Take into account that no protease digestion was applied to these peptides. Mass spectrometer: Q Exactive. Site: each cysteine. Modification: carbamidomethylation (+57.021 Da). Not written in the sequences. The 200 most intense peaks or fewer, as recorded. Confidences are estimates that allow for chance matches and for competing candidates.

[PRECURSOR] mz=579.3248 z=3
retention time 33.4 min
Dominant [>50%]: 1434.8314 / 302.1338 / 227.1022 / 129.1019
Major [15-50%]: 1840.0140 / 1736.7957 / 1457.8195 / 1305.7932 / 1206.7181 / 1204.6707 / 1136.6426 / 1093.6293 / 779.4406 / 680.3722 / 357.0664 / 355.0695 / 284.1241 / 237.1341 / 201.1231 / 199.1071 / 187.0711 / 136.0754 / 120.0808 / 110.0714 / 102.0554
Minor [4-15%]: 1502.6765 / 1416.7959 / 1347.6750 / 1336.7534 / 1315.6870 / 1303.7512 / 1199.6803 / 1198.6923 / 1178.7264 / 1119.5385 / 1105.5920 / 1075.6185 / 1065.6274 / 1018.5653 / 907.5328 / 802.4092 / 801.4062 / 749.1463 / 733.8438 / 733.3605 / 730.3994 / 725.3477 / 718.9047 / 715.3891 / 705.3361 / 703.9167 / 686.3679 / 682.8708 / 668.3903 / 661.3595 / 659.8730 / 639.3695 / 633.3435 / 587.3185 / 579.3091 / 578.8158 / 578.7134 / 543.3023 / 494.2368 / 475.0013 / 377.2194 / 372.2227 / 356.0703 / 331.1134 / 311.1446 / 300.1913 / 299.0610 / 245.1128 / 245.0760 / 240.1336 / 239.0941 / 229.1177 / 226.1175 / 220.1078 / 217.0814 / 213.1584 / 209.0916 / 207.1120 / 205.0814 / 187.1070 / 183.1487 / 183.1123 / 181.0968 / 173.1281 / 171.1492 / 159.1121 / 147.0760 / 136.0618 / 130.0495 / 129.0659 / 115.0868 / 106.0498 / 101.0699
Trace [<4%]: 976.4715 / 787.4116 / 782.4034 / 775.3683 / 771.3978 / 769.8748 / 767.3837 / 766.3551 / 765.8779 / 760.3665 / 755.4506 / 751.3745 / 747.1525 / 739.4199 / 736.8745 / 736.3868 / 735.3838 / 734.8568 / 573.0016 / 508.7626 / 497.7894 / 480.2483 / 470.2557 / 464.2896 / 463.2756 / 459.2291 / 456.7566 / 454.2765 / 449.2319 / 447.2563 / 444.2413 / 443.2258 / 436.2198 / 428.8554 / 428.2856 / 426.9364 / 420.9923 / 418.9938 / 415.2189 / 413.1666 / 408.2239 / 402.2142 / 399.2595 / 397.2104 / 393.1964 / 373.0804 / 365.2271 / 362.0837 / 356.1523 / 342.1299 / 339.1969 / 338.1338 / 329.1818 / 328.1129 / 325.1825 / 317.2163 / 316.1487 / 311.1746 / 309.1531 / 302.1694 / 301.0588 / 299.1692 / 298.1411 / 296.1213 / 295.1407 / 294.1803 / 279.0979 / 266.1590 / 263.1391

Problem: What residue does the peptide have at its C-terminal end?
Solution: Glycine, G.

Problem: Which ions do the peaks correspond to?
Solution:
imm E	102.0554
imm H	110.0714
y2-H2O	187.0711
y2	205.0814
b2	237.1341
y3-H2O	284.1241
int(DTV-H2O)	298.1411
int(TVV)	300.1913
y3	302.1338
int(DTV)	316.1487
b3	365.2271
int(SVIV)	399.2595
y4-H2O	413.1666
int(DTVV)	415.2189
int(TVVK)	428.2856
int(KDTV)	444.2413
y9-H2O++	470.2557
b9++	497.7894
b6	680.3722
y13++	686.3679
b7	779.4406
b8	907.5328
b10-H2O	1075.6185
b10	1093.6293
a11	1178.7264
b11	1206.7181
b12	1305.7932
b13	1434.8314

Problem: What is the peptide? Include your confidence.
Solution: VHKDTVVKSVIVEPEG, probability 99%

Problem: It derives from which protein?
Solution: Pregnancy zone protein (Pzp, Q61838), residues 906 to 921.

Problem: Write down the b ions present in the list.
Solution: b2, b3, b6, b7, b8, b9, b10, b11, b12 and b13.

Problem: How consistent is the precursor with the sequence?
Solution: Taking 579.3245 as the calculated m/z, the error equals +0.6 ppm.

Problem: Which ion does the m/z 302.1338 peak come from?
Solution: The peak at m/z 302.1338 is assigned to y3, which represents the last 3 residues (PEG), charge 1+.